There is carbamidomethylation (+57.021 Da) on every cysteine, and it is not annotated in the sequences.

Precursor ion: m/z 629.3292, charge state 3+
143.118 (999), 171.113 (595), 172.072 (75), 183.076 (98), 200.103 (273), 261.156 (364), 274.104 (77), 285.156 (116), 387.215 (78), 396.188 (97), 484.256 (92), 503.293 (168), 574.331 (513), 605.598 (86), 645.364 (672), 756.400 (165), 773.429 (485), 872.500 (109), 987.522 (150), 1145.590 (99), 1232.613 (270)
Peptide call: AVAQGNLSSADVQAAK[+114.0429]NK (very strong, 99%)
Monoisotopic mass: 1884.9654 Da; Error: +0.2 ppm; Explained intensity: 93%; Backbone bonds with an ion: 10 of 17; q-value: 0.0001; Protein: Cytochrome b-c1 complex subunit 2, mitochondrial (Uqcrc2, Q9DB77); Protein positions: 360-377; Taxon: Mus musculus; Neutral mass: 1884.966 Da
Matched peaks: 143.118 [a2]; 171.113 [b2]; 172.072 [GN internal]; 200.103 [AQ internal]; 261.156 [y2]; 274.104 [SAD internal]; 285.156 [GNL internal]; 387.215 [y6²⁺]; 503.293 [y3]; 574.331 [y4]; 645.364 [y5]; 756.400 [y6-NH3]; 773.429 [y6]; 872.500 [y7]; 987.522 [y8]; 1145.590 [y10]; 1232.613 [y11]

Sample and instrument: The sample was obtained from Mus musculus. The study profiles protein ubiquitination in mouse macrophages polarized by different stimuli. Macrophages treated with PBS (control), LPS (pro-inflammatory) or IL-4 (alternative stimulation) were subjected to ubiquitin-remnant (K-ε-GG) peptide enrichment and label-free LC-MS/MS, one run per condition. The protease here was trypsin. MS/MS on Q Exactive, fragmentation by HCD.